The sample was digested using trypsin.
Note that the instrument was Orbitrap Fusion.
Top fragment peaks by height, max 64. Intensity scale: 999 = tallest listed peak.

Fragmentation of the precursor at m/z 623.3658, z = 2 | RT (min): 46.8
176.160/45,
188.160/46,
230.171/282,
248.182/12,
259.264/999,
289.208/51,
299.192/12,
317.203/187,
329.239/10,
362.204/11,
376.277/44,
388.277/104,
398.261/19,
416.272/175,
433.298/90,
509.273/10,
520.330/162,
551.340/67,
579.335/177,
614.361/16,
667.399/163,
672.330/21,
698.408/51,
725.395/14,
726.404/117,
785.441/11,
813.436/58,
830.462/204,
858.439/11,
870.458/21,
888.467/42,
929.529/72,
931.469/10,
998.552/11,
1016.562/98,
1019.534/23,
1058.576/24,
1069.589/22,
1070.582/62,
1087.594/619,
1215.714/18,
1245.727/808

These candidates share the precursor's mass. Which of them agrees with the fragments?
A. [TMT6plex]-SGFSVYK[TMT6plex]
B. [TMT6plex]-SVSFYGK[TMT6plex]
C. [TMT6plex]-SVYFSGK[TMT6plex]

Option C.

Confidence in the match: 0.99
Fragment ions:
y1 +K[TMT6plex]	376.277
y2 +G	433.298
y3 +S	520.330
y4 +F	667.399
y5 +Y	830.462
y6 +V	929.529
b1 +[TMT6plex]-S	317.203
b2 +V	416.272
b3 +Y	579.335
b4 +F	726.404
b5 +S	813.436
b6 +G	870.458
b2-H2O	398.261
a1	289.208
a2	388.277
a3	551.340
a4	698.408
a5	785.441
p-H2O++	614.361
p	1245.727
cleaved tag	230.171